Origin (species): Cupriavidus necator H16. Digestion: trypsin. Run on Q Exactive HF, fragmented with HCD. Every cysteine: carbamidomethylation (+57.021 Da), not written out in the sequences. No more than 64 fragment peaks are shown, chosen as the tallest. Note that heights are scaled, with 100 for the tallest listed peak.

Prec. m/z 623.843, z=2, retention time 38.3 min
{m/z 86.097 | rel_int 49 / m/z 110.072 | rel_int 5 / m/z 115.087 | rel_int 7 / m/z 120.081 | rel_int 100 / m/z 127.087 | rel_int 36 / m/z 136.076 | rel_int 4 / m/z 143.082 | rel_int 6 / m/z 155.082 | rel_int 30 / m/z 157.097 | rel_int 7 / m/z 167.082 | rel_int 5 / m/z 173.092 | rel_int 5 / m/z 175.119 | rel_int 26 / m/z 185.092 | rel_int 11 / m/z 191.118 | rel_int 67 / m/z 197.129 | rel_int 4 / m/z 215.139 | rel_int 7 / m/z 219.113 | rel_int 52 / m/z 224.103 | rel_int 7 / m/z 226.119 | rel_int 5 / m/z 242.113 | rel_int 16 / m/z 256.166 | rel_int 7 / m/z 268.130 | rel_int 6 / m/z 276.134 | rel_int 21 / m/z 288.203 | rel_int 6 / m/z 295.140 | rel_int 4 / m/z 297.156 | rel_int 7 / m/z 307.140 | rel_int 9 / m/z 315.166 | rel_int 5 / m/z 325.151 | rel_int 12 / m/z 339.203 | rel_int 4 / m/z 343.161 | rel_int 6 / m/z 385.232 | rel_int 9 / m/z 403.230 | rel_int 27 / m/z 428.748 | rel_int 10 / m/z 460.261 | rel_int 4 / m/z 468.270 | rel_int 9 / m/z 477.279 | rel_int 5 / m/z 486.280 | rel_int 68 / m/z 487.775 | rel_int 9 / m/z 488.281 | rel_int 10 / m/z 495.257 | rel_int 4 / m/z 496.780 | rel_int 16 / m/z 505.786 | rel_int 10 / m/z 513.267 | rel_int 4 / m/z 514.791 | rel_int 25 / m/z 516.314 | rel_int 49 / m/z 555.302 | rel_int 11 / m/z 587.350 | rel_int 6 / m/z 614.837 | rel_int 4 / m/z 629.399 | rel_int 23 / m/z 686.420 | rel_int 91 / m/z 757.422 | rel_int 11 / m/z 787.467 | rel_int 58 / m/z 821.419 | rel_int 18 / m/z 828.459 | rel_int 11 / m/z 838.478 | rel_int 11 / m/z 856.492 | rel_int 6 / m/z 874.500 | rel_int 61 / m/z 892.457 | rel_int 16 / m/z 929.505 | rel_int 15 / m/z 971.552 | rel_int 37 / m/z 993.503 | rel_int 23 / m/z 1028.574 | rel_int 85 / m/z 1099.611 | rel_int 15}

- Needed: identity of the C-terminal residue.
  R, arginine.

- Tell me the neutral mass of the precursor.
  1245.671 Da; that is (m/z − 1.00728) times 2.

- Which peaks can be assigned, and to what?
  86.097  L/I immonium
120.081  F immonium
127.087  GP-CO internal
155.082  GP internal
157.097  PS-CO internal
167.082  PS-H2O internal
175.119  y1
185.092  PS internal
191.118  a2
219.113  b2
224.103  GPS-H2O internal
226.119  AGP internal
242.113  GPS internal
276.134  b3
343.161  GPST internal
385.232  y7-H2O++
403.230  y3
428.748  y8-H2O++
477.279  y9-H2O++
486.280  y9++
505.786  y10-H2O++
514.791  y10++
516.314  y4
614.837  parent-H2O++
629.399  y5
686.420  y6
787.467  y7
856.492  y8-H2O
874.500  y8
971.552  y9
1028.574  y10
1099.611  y11

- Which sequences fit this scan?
  1. FAGPSTGIIVER: 99%

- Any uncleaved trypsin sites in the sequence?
  Zero.

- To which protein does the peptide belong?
  Ribulose bisphosphate carboxylase large chain, chromosomal (cbbL1, Q0K1E0), residues 151 to 162 (shared; other genes: 1).